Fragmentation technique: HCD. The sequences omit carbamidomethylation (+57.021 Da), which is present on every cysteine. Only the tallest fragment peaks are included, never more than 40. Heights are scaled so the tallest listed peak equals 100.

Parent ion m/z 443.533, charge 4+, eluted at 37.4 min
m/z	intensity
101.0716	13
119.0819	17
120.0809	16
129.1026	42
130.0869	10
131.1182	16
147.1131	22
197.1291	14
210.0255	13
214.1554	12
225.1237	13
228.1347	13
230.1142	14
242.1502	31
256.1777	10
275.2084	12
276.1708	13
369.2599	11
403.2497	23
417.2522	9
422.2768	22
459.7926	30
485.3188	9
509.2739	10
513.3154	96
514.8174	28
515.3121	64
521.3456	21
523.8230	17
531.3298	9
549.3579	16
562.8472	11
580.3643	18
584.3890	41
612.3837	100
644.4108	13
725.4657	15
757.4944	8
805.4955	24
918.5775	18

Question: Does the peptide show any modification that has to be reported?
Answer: No, none to report.

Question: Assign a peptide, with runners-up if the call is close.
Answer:
* RVISGVLQLGNIVFKK, 0.99

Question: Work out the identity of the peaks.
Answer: 101.0716 [imm(Q)], 120.0809 [b2-NH3^2+], 129.1026 [y1-H2O], 130.0869 [y1-NH3], 147.1131 [y1], 214.1554 [internal LQ-CO], 228.1347 [internal NI], 242.1502 [internal LQ], 256.1777 [b2], 275.2084 [y2], 276.1708 [internal FK], 369.2599 [b3], 403.2497 [y7^2+], 422.2768 [y3], 459.7926 [y8^2+], 485.3188 [a5], 513.3154 [b5], 515.3121 [y9-NH3^2+], 521.3456 [y4], 523.8230 [y9^2+], 580.3643 [y10^2+], 584.3890 [a6], 612.3837 [b6], 725.4657 [b7], 805.4955 [y7], 918.5775 [y8]

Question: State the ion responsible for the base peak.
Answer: Identity of m/z 612.3837: b6 - the first 6 residues (RVISGV), charge 1+.